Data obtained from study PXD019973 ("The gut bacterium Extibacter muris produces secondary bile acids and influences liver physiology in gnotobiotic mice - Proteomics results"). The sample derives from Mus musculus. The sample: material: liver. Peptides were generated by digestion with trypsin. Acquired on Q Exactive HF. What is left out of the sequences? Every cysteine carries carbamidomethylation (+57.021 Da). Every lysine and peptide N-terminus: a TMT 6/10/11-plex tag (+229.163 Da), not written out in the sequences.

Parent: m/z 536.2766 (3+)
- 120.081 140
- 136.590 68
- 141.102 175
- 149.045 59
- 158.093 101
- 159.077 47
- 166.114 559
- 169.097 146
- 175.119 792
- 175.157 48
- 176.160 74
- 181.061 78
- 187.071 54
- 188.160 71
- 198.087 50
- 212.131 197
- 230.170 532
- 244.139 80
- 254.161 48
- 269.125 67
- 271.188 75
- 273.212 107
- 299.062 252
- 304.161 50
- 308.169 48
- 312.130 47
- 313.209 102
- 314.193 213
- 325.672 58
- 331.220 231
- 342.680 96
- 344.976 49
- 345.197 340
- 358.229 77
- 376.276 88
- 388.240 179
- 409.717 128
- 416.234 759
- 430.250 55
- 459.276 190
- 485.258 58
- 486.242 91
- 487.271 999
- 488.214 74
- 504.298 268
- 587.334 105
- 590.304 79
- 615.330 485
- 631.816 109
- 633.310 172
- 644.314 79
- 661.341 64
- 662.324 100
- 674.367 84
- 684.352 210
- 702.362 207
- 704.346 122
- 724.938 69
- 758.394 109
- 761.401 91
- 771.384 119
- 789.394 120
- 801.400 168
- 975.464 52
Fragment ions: 120.081 imm(F), 141.102 internal PA-28, 158.093 y1-17, 166.114 y2(2+), 169.097 internal PA, 175.119 y1, 230.170 whole tag, 313.209 y2-18, 314.193 y2-17, 325.672 y5(2+), 331.220 y2, 345.197 b1, 388.240 a2, 409.717 y7(2+), 416.234 b2, 459.276 a3, 485.258 y4-18, 486.242 y4-17, 487.271 b3, 488.214 internal PAFGD, 587.334 a4, 615.330 b4, 631.816 y12(2+), 633.310 y5-17, 644.314 internal PAFGDR, 674.367 a5, 684.352 b5-18, 702.362 b5, 704.346 y6-17, 761.401 a6, 771.384 b6-18, 789.394 b6, 801.400 y7-17, 975.464 y9-17
Peptide: DAAQSSPAFGDRR - 0.99
PTMs: only the fixed ones
Calculated mass: 1605.8062 Da
Explained intensity: 76%
Backbone bonds with an ion: 9 of 12
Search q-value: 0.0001
Protein match: Delta-aminolevulinic acid dehydratase (Alad, P10518)
Precursor neutral mass: 1605.808 Da